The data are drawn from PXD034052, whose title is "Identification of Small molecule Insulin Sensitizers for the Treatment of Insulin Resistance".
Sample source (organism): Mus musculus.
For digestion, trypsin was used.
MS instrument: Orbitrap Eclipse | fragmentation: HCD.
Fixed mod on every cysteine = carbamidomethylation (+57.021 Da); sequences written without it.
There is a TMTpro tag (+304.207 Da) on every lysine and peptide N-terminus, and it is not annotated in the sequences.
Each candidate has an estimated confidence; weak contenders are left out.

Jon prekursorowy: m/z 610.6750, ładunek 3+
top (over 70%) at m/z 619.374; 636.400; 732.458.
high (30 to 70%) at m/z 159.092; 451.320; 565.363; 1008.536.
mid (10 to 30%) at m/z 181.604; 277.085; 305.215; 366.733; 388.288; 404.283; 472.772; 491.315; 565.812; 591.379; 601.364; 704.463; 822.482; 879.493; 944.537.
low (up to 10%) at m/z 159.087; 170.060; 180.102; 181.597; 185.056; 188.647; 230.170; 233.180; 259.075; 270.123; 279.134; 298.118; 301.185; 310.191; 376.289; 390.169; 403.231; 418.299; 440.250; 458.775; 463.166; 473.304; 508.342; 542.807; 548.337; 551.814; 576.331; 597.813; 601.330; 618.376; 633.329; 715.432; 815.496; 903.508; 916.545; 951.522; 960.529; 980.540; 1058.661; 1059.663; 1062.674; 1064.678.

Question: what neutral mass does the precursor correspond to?
With 1.00728 as the proton mass, (m/z − 1.00728) × 3 = 1829.003 Da.

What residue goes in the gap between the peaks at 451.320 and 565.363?
A residue mass of 114.043, that of asparagine (N), matches the observed gap of 114.043.

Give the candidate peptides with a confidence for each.
  VSQLM[+15.9949]EWANK 99%

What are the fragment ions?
[(451.32, "y1"), (565.36, "y2"), (636.40, "y3"), (822.48, "y4"), (951.52, "y5"), (404.28, "b1"), (491.32, "b2"), (619.37, "b3"), (732.46, "b4"), (879.49, "b5"), (1008.54, "b6"), (548.34, "y2-NH3"), (310.19, "y3-NH3^2"), (403.23, "y4-NH3^2"), (597.81, "y7-NH3^2"), (473.30, "b2-H2O"), (601.36, "b3-H2O"), (715.43, "b4-NH3"), (815.50, "b5-CH4SO"), (944.54, "b6-CH4SO"), (376.29, "a1"), (591.38, "a3"), (704.46, "a4"), (980.54, "a6"), (259.08, "internal M[+15.9949]E-H2O"), (277.09, "internal M[+15.9949]E"), (390.17, "internal LM[+15.9949]E"), (463.17, "internal M[+15.9949]EW"), (159.09, "immonium W"), (305.22, "tag ion")]

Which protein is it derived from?
Dolichyl-diphosphooligosaccharide--protein glycosyltransferase subunit MAGT1 (Magt1, Q9CQY5), residues 41 to 50.

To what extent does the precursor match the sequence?
The calculated m/z comes out at 610.6740, for an error of +1.6 ppm.

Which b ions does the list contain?
b1, b2, b3, b4, b5 and b6.

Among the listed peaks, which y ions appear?
y1, y2, y3, y4 and y5.